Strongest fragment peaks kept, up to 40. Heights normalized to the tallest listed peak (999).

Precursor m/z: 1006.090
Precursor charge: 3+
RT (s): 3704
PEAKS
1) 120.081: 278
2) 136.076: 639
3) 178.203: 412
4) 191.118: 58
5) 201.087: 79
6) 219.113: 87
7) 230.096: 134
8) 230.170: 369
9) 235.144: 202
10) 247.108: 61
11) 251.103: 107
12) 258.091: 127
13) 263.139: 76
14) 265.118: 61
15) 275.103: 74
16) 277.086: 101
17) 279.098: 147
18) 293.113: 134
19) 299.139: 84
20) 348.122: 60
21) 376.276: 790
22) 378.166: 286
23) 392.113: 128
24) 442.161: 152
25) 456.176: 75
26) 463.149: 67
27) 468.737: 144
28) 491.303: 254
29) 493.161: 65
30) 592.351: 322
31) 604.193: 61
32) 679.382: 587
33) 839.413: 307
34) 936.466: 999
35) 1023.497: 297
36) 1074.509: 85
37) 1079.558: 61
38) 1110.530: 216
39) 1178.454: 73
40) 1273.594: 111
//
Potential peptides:
1. VYDYYETDEM(+15.99)AFAEYSSPC(+57.02)STDK(+229.16) - almost certain, 99%
Explained intensity: 91%
Backbone bonds with an ion: 12 of 22
Source protein: Murinoglobulin-1 (Mug1, P28665)
Location: 1451-1473
Species: Mus musculus
Measured neutral mass: 3015.248 Da
Order not fixed by the main ion series: V1-Y2, Y4-E9, M10-E14
Fragment ions: 120.081 -> Imm-F | 136.076 -> Imm-Y | 191.118 -> internal-AF-CO | 201.087 -> internal-AE | 219.113 -> internal-AF | 230.096 -> internal-PC(+57.02)-CO | 230.170 -> intact tag | 235.144 -> a2 | 251.103 -> internal-YS | 258.091 -> internal-PC(+57.02) | 263.139 -> b2 | 265.118 -> internal-YE-CO | 275.103 -> internal-YE-H2O | 277.086 -> internal-EM(+15.99) | 279.098 -> internal-YD | 293.113 -> internal-YE | 348.122 -> internal-EM(+15.99)A | 376.276 -> y1 | 378.166 -> b3 | 392.113 -> internal-DEM(+15.99) | 442.161 -> internal-YDY | 456.176 -> internal-YYE | 463.149 -> internal-DEM(+15.99)A | 468.737 -> y6²⁺ | 491.303 -> y2 | 493.161 -> internal-TDEM(+15.99) | 592.351 -> y3 | 679.382 -> y4 | 839.413 -> y5 | 936.466 -> y6 | 1023.497 -> y7 | 1110.530 -> y8 | 1178.454 -> b9 | 1273.594 -> y9

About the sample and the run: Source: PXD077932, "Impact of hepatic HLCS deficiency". Material from Mus musculus was analysed. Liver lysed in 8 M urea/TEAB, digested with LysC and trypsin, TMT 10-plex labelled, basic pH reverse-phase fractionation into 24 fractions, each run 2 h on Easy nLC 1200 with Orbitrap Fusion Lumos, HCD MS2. Experimental condition: run type: fraction series; material: liver; genotype: Hlcs floxed; time: 24 h fasted; tmt mix: eGFP-injected control and iCre-injected Hlcs liver knockout; fraction: 8. The enzyme used for digestion was trypsin. For these measurements the instrument was Orbitrap Fusion Lumos and fragmentation was done by HCD.